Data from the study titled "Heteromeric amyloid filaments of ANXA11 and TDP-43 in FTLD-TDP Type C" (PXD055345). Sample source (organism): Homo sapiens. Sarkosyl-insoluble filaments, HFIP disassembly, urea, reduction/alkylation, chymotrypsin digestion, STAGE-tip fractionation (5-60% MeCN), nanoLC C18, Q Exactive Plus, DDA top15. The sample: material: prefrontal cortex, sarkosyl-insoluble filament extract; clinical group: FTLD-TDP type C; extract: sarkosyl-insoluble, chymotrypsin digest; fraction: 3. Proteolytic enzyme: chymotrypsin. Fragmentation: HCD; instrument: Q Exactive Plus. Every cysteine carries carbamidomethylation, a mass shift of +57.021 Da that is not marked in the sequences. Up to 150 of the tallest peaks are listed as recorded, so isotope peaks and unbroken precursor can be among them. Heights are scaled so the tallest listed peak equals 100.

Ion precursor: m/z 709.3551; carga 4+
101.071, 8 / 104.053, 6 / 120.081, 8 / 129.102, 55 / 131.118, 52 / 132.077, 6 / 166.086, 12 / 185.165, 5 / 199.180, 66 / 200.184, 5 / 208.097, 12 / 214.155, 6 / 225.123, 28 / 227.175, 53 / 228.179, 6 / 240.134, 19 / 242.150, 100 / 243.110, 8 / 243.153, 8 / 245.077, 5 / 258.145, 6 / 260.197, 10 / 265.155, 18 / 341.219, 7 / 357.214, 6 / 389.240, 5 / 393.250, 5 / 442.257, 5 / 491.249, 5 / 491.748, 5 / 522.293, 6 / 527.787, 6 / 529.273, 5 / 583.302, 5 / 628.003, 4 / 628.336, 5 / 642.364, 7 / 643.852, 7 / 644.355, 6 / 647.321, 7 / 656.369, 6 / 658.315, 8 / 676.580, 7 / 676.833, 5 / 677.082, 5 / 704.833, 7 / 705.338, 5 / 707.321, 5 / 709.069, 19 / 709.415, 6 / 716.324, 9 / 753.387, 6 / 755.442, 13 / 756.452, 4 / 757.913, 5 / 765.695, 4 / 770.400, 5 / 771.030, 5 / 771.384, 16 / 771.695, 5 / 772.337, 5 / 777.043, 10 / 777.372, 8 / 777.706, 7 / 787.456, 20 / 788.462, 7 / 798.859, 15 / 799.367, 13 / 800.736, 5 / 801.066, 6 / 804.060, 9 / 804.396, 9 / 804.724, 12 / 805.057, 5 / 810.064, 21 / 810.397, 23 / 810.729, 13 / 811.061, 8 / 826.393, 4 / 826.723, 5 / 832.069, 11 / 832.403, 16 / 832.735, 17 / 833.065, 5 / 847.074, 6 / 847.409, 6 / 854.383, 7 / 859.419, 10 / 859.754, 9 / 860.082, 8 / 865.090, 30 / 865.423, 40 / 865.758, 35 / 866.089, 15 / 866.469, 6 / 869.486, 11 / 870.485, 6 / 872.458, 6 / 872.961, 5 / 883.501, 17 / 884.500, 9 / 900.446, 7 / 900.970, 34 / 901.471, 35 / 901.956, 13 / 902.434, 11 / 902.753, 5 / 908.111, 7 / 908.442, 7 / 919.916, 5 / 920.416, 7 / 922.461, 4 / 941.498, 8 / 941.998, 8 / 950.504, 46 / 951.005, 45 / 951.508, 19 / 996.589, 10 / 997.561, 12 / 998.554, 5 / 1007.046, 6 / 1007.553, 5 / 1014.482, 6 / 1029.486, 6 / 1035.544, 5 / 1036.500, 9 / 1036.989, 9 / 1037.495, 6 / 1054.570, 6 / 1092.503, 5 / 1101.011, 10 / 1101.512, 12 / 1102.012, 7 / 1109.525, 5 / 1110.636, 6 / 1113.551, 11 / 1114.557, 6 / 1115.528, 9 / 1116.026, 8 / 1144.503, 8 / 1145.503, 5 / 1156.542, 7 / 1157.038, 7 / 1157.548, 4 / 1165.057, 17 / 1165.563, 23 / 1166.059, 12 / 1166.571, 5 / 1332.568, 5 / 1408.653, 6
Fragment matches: 101.071 -> immonium Q; 104.053 -> immonium M; 120.081 -> immonium F; 166.086 -> y1; 214.155 -> a2; 225.123 -> b2-NH3; 242.150 -> b2; 243.153 -> b2 iso1; 265.155 -> y2; 341.219 -> b3; 357.214 -> internal EKV; 393.250 -> y3; 522.293 -> y4; 529.273 -> internal RDEK; 647.321 -> y10^2; 704.833 -> y11^2; 705.338 -> y11^2 iso1; 771.384 -> b14^2; 798.859 -> y13^2; 799.367 -> y13^2 iso1; 832.069 -> y21^3; 832.403 -> y21^3 iso1; 832.735 -> y21^3 iso2; 833.065 -> y21^3 iso3; 854.383 -> y14-NH3^2; 865.090 -> y22^3; 865.423 -> y22^3 iso1; 865.758 -> y22^3 iso2; 866.089 -> y22^3 iso3; 866.469 -> b8-NH3; 883.501 -> b8; 884.500 -> b8 iso1; 919.916 -> y15^2; 920.416 -> y15^2 iso1; 922.461 -> y7; 996.589 -> b9; 1035.544 -> y8; 1110.636 -> b10; 1408.653 -> y11
Peptide candidates: {"LQVTVRDAINQGMDEELERDEKVF": "99%"}
PTMs: none | Matched intensity: 31% | Bonds covered: 14 of 23 | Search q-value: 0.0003 | Protein's organism: Homo sapiens | Stretches of unproven order: L1-Q2, T4-A8, G12-M13, E18-D20